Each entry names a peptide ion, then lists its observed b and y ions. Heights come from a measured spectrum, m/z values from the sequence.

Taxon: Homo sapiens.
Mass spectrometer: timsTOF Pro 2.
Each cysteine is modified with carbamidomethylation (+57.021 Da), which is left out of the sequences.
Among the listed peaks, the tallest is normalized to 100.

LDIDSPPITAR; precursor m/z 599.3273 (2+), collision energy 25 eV
229.118   52 (b2),
342.202   28 (b3),
347.204   34 (y3),
457.229   36 (b4),
544.261   28 (b5),
557.341   25 (y5),
641.314   19 (b6),
654.393   97 (y6),
738.367   21 (b7),
741.425   47 (y7),
851.451   9 (b8),
856.452   100 (y8),
969.536   21 (y9),
1084.563   14 (y10)

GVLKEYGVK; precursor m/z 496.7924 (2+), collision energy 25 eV
303.203   54 (y3),
466.266   31 (y4),
527.319   31 (b5),
595.309   100 (y5),
690.382   91 (b6),
723.404   51 (y6),
747.404   32 (b7),
836.488   66 (y7),
846.472   36 (b8)

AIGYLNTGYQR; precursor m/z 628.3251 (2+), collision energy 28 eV
405.213   43 (b4),
518.297   58 (b5),
523.262   85 (y4),
624.310   57 (y5),
733.388   71 (b7),
738.353   100 (y6),
851.437   71 (y7),
1014.500   39 (y8),
1071.522   67 (y9)

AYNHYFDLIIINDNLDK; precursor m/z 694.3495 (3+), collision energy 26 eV
472.756   60 (y8²⁺),
489.267   67 (y4),
512.730   70 (b8²⁺),
569.272   100 (b9²⁺),
604.294   57 (y5),
718.337   20 (y6),
831.421   96 (y7),
944.505   42 (y8),
1024.452   44 (b8),
1137.536   52 (b9)

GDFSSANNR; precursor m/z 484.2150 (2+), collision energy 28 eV
320.124   27 (b3),
403.205   24 (y3),
407.156   11 (b4),
474.242   56 (y4),
561.274   72 (y5),
648.306   100 (y6),
795.374   7 (y7)

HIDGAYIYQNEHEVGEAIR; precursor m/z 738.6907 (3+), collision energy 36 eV
288.203   67 (y2),
366.177   75 (b3),
488.283   66 (y4),
494.236   60 (b5),
520.262   85 (y9²⁺),
545.304   43 (y5),
644.373   48 (y6),
657.299   17 (b6),
722.844   100 (y12²⁺),
770.383   43 (b7),
773.415   23 (y7),
910.474   66 (y8),
933.446   68 (b8),
982.461   61 (y17²⁺),
1039.003   74 (y18²⁺),
1039.517   23 (y9),
1153.560   55 (y10),
1175.548   66 (b10)

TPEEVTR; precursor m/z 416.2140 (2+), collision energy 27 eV
276.167   30 (y2),
375.235   16 (y3),
504.278   38 (y4),
556.261   34 (b5),
633.320   100 (y5),
730.373   24 (y6)

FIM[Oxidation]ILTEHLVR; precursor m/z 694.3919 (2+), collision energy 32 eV
408.195   100 (b3),
521.279   57 (b4),
634.363   63 (b5),
653.373   80 (y5),
754.421   56 (y6),
867.505   41 (y7),
980.589   44 (y8),
1127.624   52 (y9),
1213.665   36 (b10)